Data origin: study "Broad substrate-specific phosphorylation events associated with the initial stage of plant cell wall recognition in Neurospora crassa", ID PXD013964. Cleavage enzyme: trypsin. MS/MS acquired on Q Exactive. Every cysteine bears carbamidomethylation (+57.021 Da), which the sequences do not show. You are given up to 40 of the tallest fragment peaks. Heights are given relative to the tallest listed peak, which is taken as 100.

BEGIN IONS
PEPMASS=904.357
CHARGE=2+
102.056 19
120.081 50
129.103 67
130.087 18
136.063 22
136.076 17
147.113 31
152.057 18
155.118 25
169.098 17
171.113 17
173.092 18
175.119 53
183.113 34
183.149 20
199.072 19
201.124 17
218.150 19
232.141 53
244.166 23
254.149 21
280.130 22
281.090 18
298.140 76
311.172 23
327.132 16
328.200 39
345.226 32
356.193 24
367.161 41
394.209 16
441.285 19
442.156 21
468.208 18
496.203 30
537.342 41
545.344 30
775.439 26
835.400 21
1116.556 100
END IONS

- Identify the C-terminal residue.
  R, arginine.

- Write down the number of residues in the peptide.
  A total of 15 residues.

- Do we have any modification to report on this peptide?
  Yes, specifically phosphorylation on S1 and phosphorylation on S4.

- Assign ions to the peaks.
  175.119 y1 +R, 232.141 y2 +G, 345.226 y3 +L, 545.344 y5 +SL, 775.439 y7 +TE, 1116.556 y10 +PDE, 281.090 b2 +S[Phospho]L, 328.200 y3-NH3, 441.285 y4-NH3, 183.113 b2-H3PO4, 298.140 b3-H3PO4, 171.113 int(LG), 201.124 int(SL), 102.056 immonium E

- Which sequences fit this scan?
  S[Phospho]LDS[Phospho]EPDETESLLGR (prob. 0.99)